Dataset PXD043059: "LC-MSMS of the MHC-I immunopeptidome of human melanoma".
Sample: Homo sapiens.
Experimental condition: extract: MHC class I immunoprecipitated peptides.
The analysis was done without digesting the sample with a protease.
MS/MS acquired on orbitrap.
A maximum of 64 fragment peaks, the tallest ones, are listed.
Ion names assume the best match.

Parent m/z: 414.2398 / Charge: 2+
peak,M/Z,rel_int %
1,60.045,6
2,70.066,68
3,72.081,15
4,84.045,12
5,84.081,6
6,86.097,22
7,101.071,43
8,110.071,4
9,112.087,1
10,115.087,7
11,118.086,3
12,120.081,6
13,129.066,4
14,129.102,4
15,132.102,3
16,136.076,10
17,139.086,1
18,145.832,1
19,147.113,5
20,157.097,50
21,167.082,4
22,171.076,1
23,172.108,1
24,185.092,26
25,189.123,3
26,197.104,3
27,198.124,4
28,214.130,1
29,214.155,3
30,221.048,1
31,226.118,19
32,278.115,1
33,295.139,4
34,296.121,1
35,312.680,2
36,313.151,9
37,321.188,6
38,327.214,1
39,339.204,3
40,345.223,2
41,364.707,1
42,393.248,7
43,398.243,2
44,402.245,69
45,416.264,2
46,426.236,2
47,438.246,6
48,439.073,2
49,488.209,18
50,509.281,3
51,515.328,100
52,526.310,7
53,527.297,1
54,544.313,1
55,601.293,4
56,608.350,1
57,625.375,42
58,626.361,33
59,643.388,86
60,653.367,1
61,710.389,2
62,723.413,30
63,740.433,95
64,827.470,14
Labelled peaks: y1 +V at 118.086, y2 +A at 189.123, y3 +R at 345.223, y4 +G at 402.245, y5 +L at 515.328, y6 +Q at 643.388, y7 +P at 740.433, b2 +SP at 185.092, b3 +Q at 313.151, b4 +L at 426.236, b7 +GRA at 710.389, y3-18 at 327.214, y6-17 at 626.361, y7-17 at 723.413, b2-18 at 167.082, b3-18 at 295.139, b3-17 at 296.121, a1 at 60.045, a2 at 157.097, prec at 827.470, int PQ-28 at 198.124, int GR at 214.130, int PQ at 226.118, int PQL at 339.204, immonium P at 70.066, immonium V at 72.081, immonium Q-17 at 84.045, immonium L/I at 86.097, immonium Q at 101.071, immonium R-17 at 112.087
Likeliest peptide: SPQLGRAV
P(correct): 0.99
Modified residues: none
Theoretical neutral mass: 826.4661 Da
Precursor mass error: -1.3 ppm
Intensity explained: 81%
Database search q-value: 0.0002
From protein: Mitochondrial cardiolipin hydrolase (PLD6, Q8N2A8)
Residues: 103-110